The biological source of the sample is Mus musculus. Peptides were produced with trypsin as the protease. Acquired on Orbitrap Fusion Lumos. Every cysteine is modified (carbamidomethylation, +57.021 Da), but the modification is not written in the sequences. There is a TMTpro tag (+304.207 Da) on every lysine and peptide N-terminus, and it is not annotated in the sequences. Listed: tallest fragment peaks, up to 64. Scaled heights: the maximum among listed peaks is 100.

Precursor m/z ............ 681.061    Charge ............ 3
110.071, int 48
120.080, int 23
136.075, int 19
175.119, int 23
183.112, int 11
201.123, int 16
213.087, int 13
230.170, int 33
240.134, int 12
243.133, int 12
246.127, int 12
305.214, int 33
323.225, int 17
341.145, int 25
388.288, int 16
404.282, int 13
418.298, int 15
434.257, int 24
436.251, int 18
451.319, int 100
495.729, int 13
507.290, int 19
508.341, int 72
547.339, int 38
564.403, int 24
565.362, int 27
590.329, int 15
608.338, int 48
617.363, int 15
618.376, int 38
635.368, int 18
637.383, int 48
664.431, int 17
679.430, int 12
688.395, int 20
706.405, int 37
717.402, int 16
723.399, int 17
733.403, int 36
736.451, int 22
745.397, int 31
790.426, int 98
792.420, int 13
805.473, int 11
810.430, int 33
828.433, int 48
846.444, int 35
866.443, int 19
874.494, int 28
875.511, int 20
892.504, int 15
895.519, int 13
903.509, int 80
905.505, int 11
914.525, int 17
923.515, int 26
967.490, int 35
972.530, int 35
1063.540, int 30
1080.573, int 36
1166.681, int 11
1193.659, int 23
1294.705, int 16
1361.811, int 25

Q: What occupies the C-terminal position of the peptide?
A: K = lysine.

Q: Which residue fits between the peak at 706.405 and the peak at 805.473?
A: The gap comes to 99.068. The residue that fits is valine (V), residue mass 99.068.

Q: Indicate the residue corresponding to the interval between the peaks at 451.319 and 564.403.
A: Subtraction gives 113.084, which matches the residue mass of leucine or isoleucine (L/I) (113.084).

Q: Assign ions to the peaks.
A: 305.214 (whole tag), 451.319 (y1), 564.403 (y2), 617.363 (b3-H2O), 635.368 (b3), 679.430 (y3), 688.395 (b4-H2O), 706.405 (b4), 805.473 (b5), 874.494 (b6-H2O), 892.504 (b6)

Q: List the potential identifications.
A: TQTAVSIVEEDLK
P(correct): 99%
Other possibilities: -

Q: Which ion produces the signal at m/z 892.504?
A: The peak at m/z 892.504 belongs to b6, i.e. the first 6 residues (TQTAVS), charge 1+.